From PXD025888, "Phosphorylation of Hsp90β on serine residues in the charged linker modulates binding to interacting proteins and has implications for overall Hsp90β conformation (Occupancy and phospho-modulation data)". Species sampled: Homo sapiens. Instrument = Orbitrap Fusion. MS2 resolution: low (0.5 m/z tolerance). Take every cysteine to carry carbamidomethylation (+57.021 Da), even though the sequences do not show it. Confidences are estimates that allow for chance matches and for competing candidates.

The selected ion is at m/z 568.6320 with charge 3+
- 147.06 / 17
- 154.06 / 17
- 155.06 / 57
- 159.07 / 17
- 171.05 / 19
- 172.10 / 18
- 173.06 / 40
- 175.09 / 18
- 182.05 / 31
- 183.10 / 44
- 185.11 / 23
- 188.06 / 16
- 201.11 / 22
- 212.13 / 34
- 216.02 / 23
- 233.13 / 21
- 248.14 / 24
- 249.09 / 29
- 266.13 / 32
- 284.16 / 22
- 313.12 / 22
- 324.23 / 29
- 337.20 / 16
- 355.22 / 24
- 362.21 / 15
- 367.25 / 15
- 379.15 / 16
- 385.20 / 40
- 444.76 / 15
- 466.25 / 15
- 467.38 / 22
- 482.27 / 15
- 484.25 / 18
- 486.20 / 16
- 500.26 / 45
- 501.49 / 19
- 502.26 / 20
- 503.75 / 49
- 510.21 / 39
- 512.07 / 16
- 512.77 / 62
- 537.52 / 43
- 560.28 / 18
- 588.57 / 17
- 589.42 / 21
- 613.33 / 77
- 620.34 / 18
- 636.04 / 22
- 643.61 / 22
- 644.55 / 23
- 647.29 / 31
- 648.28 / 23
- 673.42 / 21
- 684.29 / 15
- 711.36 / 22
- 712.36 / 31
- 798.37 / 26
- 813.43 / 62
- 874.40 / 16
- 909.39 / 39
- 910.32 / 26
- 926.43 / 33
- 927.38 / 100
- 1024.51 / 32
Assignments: 155.06 y1; 182.05 b2-H2O; 183.10 b2-NH3; 284.16 y2; 385.20 y3; 444.76 b8-H2O^2+; 500.26 y4; 613.33 y5; 647.29 b6-H2O; 684.29 y6; 798.37 y7; 926.43 y8
Rank 1: QASIQHIQNAIDTEK(+8) (confidence 0.99)
Mass error: +0.7 ppm | Bond coverage: 8 of 14 | Species: Homo sapiens | Residues the ladder does not order: Q1-I7